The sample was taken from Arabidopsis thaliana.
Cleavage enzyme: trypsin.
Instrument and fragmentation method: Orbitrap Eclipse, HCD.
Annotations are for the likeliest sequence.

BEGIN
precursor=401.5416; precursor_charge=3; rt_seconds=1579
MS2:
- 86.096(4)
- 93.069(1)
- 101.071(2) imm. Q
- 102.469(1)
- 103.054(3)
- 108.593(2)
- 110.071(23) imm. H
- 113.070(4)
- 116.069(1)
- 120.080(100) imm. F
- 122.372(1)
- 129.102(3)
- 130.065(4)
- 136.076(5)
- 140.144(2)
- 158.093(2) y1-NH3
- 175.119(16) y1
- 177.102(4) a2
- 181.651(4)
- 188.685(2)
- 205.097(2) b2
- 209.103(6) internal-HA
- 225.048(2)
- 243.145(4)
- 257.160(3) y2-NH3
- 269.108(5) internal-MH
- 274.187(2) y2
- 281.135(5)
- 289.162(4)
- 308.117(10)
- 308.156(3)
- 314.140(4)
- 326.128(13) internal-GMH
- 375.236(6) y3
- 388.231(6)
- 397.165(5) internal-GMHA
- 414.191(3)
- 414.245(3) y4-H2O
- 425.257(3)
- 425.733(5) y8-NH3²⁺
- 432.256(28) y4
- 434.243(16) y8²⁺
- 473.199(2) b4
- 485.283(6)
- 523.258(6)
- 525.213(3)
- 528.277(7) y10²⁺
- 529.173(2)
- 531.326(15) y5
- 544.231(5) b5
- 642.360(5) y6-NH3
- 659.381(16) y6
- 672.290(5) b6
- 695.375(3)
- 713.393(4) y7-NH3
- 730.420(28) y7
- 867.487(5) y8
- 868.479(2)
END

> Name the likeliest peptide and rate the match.
1) FGMHAQVGTVR [0.99]

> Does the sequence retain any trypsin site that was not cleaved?
No missed cleavages.

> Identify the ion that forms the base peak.
Ion: imm. F. m/z: 120.080. Corresponds to the immonium ion of phenylalanine.